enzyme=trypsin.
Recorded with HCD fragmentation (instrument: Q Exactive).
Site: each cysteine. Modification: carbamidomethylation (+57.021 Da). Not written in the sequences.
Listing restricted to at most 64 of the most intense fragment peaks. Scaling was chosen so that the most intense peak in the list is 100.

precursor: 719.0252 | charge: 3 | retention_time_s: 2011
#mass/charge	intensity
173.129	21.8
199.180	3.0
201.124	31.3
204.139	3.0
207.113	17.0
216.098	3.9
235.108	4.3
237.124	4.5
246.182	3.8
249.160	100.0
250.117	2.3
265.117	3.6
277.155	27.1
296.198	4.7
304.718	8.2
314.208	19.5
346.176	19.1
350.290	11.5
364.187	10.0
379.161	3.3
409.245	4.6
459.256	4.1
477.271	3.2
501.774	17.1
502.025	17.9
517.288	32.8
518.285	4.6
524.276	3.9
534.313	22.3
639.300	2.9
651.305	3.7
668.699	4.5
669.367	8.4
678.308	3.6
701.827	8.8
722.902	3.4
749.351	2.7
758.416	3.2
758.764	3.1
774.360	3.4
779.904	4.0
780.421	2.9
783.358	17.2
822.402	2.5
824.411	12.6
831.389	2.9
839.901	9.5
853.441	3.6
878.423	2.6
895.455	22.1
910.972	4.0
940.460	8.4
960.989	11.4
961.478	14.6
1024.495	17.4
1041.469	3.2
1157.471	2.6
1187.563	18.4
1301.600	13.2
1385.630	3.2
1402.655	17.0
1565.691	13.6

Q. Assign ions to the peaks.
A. 246.182 y2+ +VK, 409.245 y3+ +Y, 524.276 y4+ +D, 639.300 y5+ +D, 824.411 y7+ +GK, 895.455 y8+ +A, 1024.495 y9+ +E, 1187.563 y10+ +Y, 1301.600 y11+ +N, 651.305 y11++, 1402.655 y12+ +T, 701.827 y12++, 783.358 y13++ +Y, 839.901 y14++ +I, 277.155 b2+ +YI, 364.187 b3+ +S, 477.271 b4+ +L, 878.423 y8-NH3+, 1385.630 y12-NH3+, 774.360 y13-H2O++, 831.389 y14-NH3++, 346.176 b3-H2O+, 459.256 b4-H2O+, 249.160 a2+, 173.129 internal IS-CO, 201.124 internal IS, 216.098 internal TN, 237.124 internal YT-CO, 265.117 internal YT, 296.198 internal ISL-H2O, 314.208 internal ISL, 379.161 internal YTN

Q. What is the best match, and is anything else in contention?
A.
  YISLIYTNYEAGKDDYVK - 99%